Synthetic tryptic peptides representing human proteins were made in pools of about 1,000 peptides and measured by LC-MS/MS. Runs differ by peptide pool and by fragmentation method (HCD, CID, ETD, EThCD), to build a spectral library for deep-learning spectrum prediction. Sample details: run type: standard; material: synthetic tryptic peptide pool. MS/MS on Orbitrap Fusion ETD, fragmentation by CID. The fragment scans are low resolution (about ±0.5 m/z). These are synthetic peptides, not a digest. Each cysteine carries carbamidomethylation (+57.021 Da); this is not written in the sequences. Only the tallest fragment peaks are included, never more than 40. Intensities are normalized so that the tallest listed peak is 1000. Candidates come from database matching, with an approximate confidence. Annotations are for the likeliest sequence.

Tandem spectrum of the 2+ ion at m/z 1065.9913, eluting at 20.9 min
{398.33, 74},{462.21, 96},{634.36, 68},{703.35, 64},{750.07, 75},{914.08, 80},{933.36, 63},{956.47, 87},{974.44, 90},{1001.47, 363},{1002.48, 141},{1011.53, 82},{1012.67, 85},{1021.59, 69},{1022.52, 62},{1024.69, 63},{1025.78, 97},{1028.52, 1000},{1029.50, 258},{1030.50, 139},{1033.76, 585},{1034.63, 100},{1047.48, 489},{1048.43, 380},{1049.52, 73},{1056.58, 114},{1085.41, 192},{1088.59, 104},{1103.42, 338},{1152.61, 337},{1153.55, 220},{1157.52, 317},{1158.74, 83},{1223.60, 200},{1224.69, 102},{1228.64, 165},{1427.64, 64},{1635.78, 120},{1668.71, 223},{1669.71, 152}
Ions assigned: 703.35 (b7), 956.47 (b10-H2O), 974.44 (b10), 1011.53 (y9-NH3), 1028.52 (y9), 1029.50 (y9 iso1), 1085.41 (b11-H2O), 1103.42 (b11), 1157.52 (y10), 1228.64 (y11)
Assignment: TADGQTEEAAEPGEQLQTQK (0.60)